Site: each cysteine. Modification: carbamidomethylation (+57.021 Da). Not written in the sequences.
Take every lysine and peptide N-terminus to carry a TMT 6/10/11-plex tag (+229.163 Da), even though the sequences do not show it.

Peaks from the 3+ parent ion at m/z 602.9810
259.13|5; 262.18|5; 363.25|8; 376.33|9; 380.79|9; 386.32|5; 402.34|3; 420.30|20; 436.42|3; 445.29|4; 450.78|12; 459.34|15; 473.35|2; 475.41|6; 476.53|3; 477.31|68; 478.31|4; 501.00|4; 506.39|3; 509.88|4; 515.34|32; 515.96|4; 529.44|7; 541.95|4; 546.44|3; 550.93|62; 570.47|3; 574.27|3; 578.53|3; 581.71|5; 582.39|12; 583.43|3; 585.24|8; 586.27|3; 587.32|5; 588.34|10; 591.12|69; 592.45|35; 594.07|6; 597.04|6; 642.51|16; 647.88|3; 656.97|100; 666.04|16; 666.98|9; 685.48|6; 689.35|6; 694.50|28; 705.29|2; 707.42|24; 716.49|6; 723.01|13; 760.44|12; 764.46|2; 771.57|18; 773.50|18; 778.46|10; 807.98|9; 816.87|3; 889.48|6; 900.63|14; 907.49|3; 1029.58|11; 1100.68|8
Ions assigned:
  262.18 y2
  363.25 y3
  420.30 y4
  477.31 y5
  707.42 y7
  778.46 y8
  907.49 y9
  529.44 b3
  642.51 b4
  771.57 b5
  900.63 b6
  1029.58 b7
  515.34 b7(2+)
  1100.68 b8
  550.93 b8(2+)
  666.04 b10(2+)
  694.50 b11(2+)
  723.01 b12(2+)
  773.50 b13(2+)
  459.34 y5-H2O
  588.34 y6-H2O
  760.44 y8-H2O
  380.79 y8-H2O(2+)
  889.48 y9-H2O
  506.39 b7-H2O(2+)
  592.45 b9-H2O(2+)
  656.97 b10-H2O(2+)
  764.46 b13-H2O(2+)
  807.98 b14-H2O(2+)
  478.31 y5+i
Putative peptide: LSVLEEEATEGGTSR
How sure: 99%
Elemental formula: C72[13C]4H128N19[15N]O30
Mass error: +0.1 ppm
Bonds covered: 10 of 14
Organism: Homo sapiens
Measured neutral mass: 1805.921 Da

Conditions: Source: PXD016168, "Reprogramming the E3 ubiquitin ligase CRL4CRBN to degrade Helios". Biological source: Homo sapiens. The study develops small-molecule molecular glues that reprogram the CRL4-CRBN E3 ligase to degrade the Treg transcription factor Helios. Global proteomics in Jurkat cells treated with DMSO (triplicate) or 1 µM of compound ALV1 or ALV2 for 4 hours assesses degradation selectivity, with all conditions multiplexed in one TMT 11-plex pool analysed as 24 fractions. Recorded for this sample: run type: fraction series; strain: Jurkat; material: cells; health: T-cell acute lymphoblastic leukemia cell line; time: 4 hours; tmt channels: vehicle (DMSO) x3, ALV1 1 µM, ALV2 1 µM; fraction: 22. Proteins were proteolysed with trypsin. Spectra were recorded on Orbitrap Fusion Lumos using CID fragmentation. Expect fragment mass errors of up to 0.5 m/z.